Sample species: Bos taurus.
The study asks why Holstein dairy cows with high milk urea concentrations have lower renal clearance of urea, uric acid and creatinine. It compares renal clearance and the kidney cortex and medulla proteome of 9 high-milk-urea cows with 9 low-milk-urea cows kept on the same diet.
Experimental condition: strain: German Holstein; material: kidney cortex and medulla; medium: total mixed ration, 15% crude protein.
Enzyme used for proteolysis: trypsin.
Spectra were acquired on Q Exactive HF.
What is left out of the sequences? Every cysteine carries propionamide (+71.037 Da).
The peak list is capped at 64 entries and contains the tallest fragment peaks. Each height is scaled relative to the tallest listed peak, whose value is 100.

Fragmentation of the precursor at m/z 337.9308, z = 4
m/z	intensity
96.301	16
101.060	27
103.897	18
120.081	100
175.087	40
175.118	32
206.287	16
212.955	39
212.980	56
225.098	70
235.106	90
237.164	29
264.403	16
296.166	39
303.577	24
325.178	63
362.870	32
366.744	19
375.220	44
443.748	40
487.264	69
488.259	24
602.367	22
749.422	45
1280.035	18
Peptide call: DFISHFEGLKR (0.99)
Monoisotopic mass: 1347.6935 Da; Explained intensity: 68%; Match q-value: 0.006; Observed mass: 1347.694 Da; Residues whose order the peaks leave open: D1-F2, G8-K10
Identified fragments: Imm-F at 120.08, y1 at 175.12, internal SH at 225.10, a2 at 235.11, y4^2 at 237.16, y7^3 at 296.17, y8^3 at 325.18, y9^3 at 362.87, y6^2 at 375.22, y7^2 at 443.75, y8^2 at 487.26, y5 at 602.37, y6 at 749.42